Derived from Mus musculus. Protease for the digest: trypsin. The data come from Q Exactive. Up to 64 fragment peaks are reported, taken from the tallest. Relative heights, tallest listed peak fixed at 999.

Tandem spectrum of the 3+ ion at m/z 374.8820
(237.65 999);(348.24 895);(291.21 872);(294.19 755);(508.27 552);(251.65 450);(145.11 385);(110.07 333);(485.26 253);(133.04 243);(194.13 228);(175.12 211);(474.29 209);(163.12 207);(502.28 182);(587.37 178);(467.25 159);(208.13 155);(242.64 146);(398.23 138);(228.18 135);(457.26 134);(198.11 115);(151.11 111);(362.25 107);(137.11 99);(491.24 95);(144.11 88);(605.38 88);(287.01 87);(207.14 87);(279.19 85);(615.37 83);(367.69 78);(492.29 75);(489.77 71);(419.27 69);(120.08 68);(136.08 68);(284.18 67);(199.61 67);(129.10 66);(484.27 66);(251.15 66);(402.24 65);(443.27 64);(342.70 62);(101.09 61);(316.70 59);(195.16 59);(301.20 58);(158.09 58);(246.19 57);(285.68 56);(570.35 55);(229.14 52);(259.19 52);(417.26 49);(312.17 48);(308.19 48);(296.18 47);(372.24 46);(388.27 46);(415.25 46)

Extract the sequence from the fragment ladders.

The precursor ion at m/z 374.8820 carries charge 3+, so its neutral mass is 1121.624 Da.

y series from the C-terminal end, starting value H2O + H+ (19.018):
y1 291.21: +272.19 = K(+144.10)
y2 348.24: +57.03 = G
y3 508.27: +160.03 = C(+57.02)
Beyond the last y ion, up to the whole peptide (MH+): 614.36 = a gap (residues unknown)

b series, N-terminal residue first, counted from a proton (1.007):
b2 415.25: +414.24 = a mass that would fit N + R, after taking off the terminal +144.10
b3 502.28: +87.03 = S
b4 615.37: +113.09 = L/I
The whole peptide (MH+ - H2O) lies 489.25 above the last b ion, matching a gap (residues unknown)

These steps get as far as {414.24}SLC[Carbamidomethyl]GK[iTRAQ4plex], leaving the gaps open. L is written for L/I.

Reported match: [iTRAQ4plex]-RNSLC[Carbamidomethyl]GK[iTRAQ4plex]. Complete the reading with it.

[iTRAQ4plex]-RN weighs 414.246, for the gap of 414.24.
Whole peptide: calculated 1121.622 Da, measured 1121.624.

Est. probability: 99%
Labelled peaks:
y1 +K[iTRAQ4plex]: 291.21
y2 +G: 348.24
y3 +C[Carbamidomethyl]: 508.27
b1++ +[iTRAQ4plex]-R: 151.11
b2 +N: 415.25
b2++: 208.13
b3 +S: 502.28
b3++: 251.65
b4 +L: 615.37
b4++: 308.19
y3-NH3: 491.24
b2-NH3: 398.23
b3-H2O: 484.27
b3-NH3: 485.26
b3-H2O++: 242.64
a3: 474.29
a4: 587.37
immonium C(cam): 133.04
whole tag: 145.11